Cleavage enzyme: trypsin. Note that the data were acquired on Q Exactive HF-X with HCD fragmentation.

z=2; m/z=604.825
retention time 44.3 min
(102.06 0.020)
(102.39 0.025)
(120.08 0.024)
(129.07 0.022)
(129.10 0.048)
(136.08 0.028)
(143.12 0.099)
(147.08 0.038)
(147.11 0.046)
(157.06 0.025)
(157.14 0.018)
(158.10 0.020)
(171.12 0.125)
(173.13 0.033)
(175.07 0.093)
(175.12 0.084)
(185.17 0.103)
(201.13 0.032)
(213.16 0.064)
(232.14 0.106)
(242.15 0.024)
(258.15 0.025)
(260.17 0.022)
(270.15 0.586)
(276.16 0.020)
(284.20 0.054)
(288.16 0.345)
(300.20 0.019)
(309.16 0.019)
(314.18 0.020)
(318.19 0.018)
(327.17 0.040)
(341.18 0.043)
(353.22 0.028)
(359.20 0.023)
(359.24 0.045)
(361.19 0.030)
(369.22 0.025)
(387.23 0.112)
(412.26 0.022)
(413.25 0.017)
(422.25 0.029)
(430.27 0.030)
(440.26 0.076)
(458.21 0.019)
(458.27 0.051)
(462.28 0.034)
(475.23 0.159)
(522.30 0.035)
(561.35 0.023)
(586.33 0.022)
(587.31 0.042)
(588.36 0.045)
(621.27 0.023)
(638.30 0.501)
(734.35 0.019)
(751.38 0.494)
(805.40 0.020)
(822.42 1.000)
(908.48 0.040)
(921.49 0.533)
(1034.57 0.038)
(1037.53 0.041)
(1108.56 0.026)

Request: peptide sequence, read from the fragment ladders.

Precursor: m/z 604.825; charge: 2+; neutral mass: 1207.635 Da.

The y-ion series, read from the C-terminus, with a start of 19.018 (water plus a proton):
y1 175.12: +156.10 = R
y2 232.14: +57.02 = G
y3 361.19: +129.05 = E
y4 475.23: +114.04 = N
y5 638.30: +163.07 = Y
y6 751.38: +113.08 = L/I
y7 822.42: +71.04 = A
y8 921.49: +99.07 = V
y9 1034.57: +113.08 = L/I
Last y ion to whole peptide (MH+): 174.07 = possibly S + S

From a start of one proton (1.007), the b ions read from the N-terminal end:
b2 175.07: +174.06 = possibly A + C, or S + S
b3 288.16: +113.09 = L/I
b4 387.23: +99.07 = V
b5 458.27: +71.04 = A

Sequence with mass gaps: (174.06 Da)LVALYNEGR. Each L may be isoleucine.

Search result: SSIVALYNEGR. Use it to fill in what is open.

Gap 174.06 -> SS (174.064)
Its calculated mass is 1207.620 Da, and the precursor gives 1207.635.

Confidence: 99%
Ion assignments: 175.12 y1+ | 232.14 y2+ | 361.19 y3+ | 475.23 y4+ | 638.30 y5+ | 751.38 y6+ | 822.42 y7+ | 921.49 y8+ | 1034.57 y9+ | 175.07 b2+ | 288.16 b3+ | 387.23 b4+ | 458.27 b5+ | 158.10 y1-NH3+ | 458.21 y4-NH3+ | 621.27 y5-NH3+ | 734.35 y6-NH3+ | 805.40 y7-NH3+ | 157.06 b2-H2O+ | 270.15 b3-H2O+ | 369.22 b4-H2O+ | 440.26 b5-H2O+ | 147.08 a2+ | 260.17 a3+ | 430.27 a5+ | 143.12 internal VA-CO | 171.12 internal VA | 173.13 internal SI-CO | 185.17 internal IV-CO | 201.13 internal SI | 213.16 internal IV | 284.20 internal IVA | 300.20 internal SIV | 102.06 imm. E | 136.08 imm. Y